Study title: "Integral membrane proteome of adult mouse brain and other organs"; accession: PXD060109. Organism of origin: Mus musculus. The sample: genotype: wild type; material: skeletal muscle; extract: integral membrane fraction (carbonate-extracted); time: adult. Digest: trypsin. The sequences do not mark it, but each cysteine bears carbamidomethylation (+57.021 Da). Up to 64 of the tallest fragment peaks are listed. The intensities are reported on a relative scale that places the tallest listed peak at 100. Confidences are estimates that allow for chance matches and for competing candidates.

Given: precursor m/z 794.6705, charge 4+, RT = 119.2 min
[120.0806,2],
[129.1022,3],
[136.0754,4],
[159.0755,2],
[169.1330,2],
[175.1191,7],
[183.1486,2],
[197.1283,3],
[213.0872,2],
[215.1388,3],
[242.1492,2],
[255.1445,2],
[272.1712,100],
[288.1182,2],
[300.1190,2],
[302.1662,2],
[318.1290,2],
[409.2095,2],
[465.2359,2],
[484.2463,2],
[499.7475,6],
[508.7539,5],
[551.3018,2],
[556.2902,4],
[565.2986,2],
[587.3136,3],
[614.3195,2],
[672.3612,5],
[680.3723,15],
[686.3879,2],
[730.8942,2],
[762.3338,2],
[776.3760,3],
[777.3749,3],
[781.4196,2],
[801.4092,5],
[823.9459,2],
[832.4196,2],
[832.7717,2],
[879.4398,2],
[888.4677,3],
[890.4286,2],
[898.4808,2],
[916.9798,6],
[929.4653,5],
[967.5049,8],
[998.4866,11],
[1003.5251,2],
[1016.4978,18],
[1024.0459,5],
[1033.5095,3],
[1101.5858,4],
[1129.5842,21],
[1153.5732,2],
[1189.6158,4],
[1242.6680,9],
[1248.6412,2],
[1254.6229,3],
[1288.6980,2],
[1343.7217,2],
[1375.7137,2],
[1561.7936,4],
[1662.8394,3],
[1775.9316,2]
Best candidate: (+27.99)-STTLRVDQSILTGESVSVIKHTDPVPDPR
P(correct): 75%
Not ruled out: S(+27.99)TTLRVDQSILTGESVSVIKHTDPVPDPR, probability 5%
Peak assignments under the best match:
175.1191  y1
272.1712  y2
484.2463  y4
680.3723  y6
1033.5095  y9
730.8942  y13++
823.9459  y15++
1775.9316  y16
888.4677  y16++
916.9798  y17++
967.5049  y18++
1024.0459  y19++
318.1290  b3
587.3136  b5
686.3879  b6
801.4092  b7
929.4653  b8
465.2359  b8++
1016.4978  b9
508.7539  b9++
1129.5842  b10
565.2986  b10++
1242.6680  b11
1343.7217  b12
672.3612  b12++
1248.6412  b23++
832.7717  b23+++
255.1445  y2-NH3
300.1190  b3-H2O
998.4866  b9-H2O
499.7475  b9-H2O++
556.2902  b10-H2O++
1101.5858  a10
159.0755  int. TG
169.1330  int. PV-CO
197.1283  int. PV
213.0872  int. DP
215.1388  int. TL
288.1182  int. TGE
409.2095  int. DPVP